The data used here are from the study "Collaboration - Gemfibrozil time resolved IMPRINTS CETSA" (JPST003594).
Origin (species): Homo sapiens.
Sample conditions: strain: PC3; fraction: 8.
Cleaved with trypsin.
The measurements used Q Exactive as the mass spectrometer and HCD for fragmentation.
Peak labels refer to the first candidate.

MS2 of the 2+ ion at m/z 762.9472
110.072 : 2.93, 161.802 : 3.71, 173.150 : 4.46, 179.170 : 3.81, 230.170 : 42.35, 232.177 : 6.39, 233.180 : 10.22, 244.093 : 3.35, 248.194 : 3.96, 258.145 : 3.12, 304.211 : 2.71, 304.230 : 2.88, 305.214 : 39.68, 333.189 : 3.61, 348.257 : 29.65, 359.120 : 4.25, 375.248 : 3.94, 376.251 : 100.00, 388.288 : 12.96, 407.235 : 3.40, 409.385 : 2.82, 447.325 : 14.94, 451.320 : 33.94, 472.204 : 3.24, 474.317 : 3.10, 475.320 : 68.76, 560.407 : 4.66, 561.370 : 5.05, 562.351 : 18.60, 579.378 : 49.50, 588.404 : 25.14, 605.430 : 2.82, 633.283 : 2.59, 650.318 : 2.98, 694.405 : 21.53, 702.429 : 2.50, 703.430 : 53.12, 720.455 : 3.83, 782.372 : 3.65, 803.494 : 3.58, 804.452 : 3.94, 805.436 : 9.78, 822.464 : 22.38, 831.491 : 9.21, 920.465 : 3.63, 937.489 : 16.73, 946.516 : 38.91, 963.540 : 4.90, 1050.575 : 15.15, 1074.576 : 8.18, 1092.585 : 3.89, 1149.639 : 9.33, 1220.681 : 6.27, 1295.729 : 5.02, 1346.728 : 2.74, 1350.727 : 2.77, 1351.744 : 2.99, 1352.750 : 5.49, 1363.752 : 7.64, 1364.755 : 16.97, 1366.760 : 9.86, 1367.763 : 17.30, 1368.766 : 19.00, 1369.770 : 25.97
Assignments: b1 at 376.251, b2 at 475.320, b4 at 703.430, y2 at 579.378, whole tag at 305.214, b6 at 946.516, y1 at 451.320, a1 at 348.257, b3 at 588.404, y4 at 822.464, y3 at 694.405, y2-17 at 562.351, y5 at 937.489, y6 at 1050.575, a2 at 447.325, y4-17 at 805.436, y7 at 1149.639, b5 at 831.491, b7 at 1074.576, y2-18 at 561.370, a3 at 560.407, internal DQD at 359.120, y4-18 at 804.452, y5-17 at 920.465, a5 at 803.494, internal DQ at 244.093, internal LDQD at 472.204
Top hit: (tmtpro)-AVLDQDQK(tmtpro) (near certain)
Molecular formula: C54[13C]14H115N13[15N]4O21 | Calculated mass: 1523.8805 Da | Error: -0.4 ppm | Taxon: Homo sapiens | Termini: one end was not made by the enzyme | Order not fixed by the main ion series: none